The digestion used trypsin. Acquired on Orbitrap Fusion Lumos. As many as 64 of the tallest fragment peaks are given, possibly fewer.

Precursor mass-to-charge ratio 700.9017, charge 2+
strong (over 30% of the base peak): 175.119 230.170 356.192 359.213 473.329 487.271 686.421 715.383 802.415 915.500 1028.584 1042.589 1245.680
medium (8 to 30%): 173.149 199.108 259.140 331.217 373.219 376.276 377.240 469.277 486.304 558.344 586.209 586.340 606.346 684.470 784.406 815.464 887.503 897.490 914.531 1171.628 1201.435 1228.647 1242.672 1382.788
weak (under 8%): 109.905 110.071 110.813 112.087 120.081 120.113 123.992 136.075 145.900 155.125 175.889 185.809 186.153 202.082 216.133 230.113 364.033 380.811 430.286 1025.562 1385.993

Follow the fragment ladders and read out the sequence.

The neutral mass of the precursor (m/z 700.9017, 2+) is 1399.789 Da.

Reading the y ions from the C-terminus, with water plus a proton (19.018) as the start:
y1 175.119: +156.101 = R
y3 373.219: +198.100 = a gap consistent with P + T
y4 486.304: +113.085 = L/I
y6 686.421: +200.117 = a gap consistent with L/I + S, or T + V
y7 815.464: +129.043 = E
y8 914.531: +99.067 = V
y9 1042.589: +128.058 = Q
Between the last y ion and the whole peptide (MH+): 358.21 = E with the terminal +229.16

Reading from the N-terminal end, the b series starts at a proton (1.007):
b1 359.213: +358.206 = E with the terminal +229.16
b2 487.271: +128.058 = Q
b3 586.340: +99.069 = V
b4 715.383: +129.043 = E
b5 802.415: +87.032 = S
b6 915.500: +113.085 = L/I
b7 1028.584: +113.084 = L/I
From the final b ion to the full peptide (MH+, water subtracted): 354.20 = a gap, left open

These singly charged ions give only part of the sequence: (tmt)-EQVESLL(198.100 Da)R. L = Leu or Ile.

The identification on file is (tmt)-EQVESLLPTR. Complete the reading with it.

198.100: PT, 198.100 by calculation
Total: 1399.787 Da calculated, 1399.789 Da from the precursor.

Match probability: 0.99
Interpreted peaks: 112.087 R-NH3 immonium, 175.119 y1, 199.108 internal PT, 230.170 intact tag, 259.140 y2-NH3, 331.217 a1, 356.192 y3-NH3, 359.213 b1, 373.219 y3, 469.277 y4-NH3, 486.304 y4, 487.271 b2, 558.344 a3, 586.340 b3, 686.421 y6, 715.383 b4, 784.406 b5-H2O, 802.415 b5, 815.464 y7, 887.503 a6, 897.490 b6-H2O, 914.531 y8, 915.500 b6, 1025.562 y9-NH3, 1028.584 b7, 1042.589 y9